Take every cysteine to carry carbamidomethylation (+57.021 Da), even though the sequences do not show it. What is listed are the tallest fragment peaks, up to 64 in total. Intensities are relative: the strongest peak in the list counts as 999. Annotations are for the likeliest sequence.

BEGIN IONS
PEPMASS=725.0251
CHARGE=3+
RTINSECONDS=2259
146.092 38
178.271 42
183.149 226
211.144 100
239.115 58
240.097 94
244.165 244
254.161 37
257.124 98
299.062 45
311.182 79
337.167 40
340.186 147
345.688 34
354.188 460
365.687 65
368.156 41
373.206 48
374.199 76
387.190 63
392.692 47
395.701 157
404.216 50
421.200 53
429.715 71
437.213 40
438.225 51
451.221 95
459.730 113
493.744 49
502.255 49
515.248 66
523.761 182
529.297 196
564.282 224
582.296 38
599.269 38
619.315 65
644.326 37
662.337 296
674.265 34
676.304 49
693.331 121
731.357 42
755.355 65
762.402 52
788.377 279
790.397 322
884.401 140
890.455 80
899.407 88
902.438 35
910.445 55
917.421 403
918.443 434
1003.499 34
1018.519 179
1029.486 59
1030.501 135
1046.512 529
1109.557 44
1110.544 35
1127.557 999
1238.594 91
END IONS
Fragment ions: 244.165 y2 | 373.206 y3 | 529.297 y5 | 644.326 y6 | 731.357 y7 | 788.377 y8 | 917.421 y9 | 1030.501 y10 | 1127.557 y11 | 564.282 y11 2+ | 910.445 y17 2+ | 354.188 b3 | 662.337 b6 | 790.397 b7 | 395.701 b7 2+ | 459.730 b8 2+ | 1046.512 b9 | 523.761 b9 2+ | 899.407 y9-H2O | 1238.594 y12-NH3 | 387.190 b7-NH3 2+ | 451.221 b8-NH3 2+ | 1029.486 b9-NH3 | 515.248 b9-NH3 2+ | 762.402 a7 | 1018.519 a9 | 183.149 int. PI-CO | 211.144 int. PI | 254.161 int. PR | 257.124 int. QQ | 340.186 int. PIE | 437.213 int. PPNQ | 599.269 int. PIEGSD | 693.331 int. PPNQQQ
Hits:
1. [+43.0058]-GPRPPNQQQPIEGSDGVEPK	good
Modified residues: carbamylation on the N-terminus; Precursor error: -1.1 ppm; Intensity explained: 75%; Protein match: Y-box-binding protein 2 (Ybx2, Q9Z2C8); Order taken from the database: G1-R3, P4-N6, G16-V17, P19-K20

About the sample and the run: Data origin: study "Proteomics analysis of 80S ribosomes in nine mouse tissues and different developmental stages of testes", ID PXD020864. Sample species: Mus musculus. Sample conditions: material: testis; time: adult; extract: 80S ribosome (monosome) proteins. Enzyme used for proteolysis: trypsin. Spectra from Orbitrap Fusion Lumos, fragmentation method HCD.